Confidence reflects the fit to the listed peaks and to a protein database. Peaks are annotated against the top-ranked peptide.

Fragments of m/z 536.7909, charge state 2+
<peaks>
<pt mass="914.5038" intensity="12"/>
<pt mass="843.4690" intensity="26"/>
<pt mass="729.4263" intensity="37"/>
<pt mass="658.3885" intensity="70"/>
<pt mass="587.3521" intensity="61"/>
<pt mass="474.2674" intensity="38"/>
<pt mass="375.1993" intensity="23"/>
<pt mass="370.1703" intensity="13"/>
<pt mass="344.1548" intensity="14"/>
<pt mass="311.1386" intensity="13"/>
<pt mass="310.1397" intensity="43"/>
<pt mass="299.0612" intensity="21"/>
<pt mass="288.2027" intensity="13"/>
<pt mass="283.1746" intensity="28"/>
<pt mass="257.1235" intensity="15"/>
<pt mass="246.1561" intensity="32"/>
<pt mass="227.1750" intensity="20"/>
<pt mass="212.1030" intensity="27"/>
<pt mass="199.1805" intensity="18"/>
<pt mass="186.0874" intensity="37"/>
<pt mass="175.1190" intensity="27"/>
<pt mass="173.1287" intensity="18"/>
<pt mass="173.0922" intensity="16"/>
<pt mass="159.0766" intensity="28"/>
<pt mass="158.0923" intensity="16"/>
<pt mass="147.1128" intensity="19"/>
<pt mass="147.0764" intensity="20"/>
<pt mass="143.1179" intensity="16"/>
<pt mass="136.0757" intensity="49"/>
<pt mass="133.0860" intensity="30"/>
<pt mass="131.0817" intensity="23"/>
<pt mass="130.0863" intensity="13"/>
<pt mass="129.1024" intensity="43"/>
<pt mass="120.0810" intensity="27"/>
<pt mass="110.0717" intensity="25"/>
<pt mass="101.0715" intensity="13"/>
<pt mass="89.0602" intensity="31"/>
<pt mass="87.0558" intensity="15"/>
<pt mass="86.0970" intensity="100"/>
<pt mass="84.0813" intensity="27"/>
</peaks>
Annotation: y1 175.1190; y2 246.1561; y3 375.1993; y4 474.2674; y5 587.3521; y6 658.3885; y7 729.4263; y8 843.4690; y9 914.5038; b2 159.0766; b4 344.1548; y1-NH3 158.0923; b3-H2O 212.1030; a2 131.0817; internal AN 186.0874; internal ANA 257.1235; L/I immonium 86.0970; N immonium 87.0558
Top hit: ASANAALVEAR (prob. 0.99)
Modified residues: none
Calculated mass: 1071.5673 Da
Error: -0.0 ppm
Bond coverage: 9 of 10
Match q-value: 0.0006
From protein: Large ribosomal subunit protein uL4 (GL50803_0017547, A8B7H8)
Species: Giardia intestinalis
Observed mass: 1071.567 Da
Specificity: one end was not made by the enzyme
Order taken from the database: A1-S2

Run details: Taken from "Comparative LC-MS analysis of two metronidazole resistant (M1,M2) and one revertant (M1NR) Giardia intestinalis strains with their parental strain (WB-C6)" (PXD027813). The sample material stems from Giardia lamblia ATCC 50803. The sample: material: trophozoite cells; medium: TYI-S-33; strain: WB-C6; genotype: parental, metronidazole sensitive. Enzyme: trypsin. Which instrument and fragmentation? Q Exactive Plus and HCD.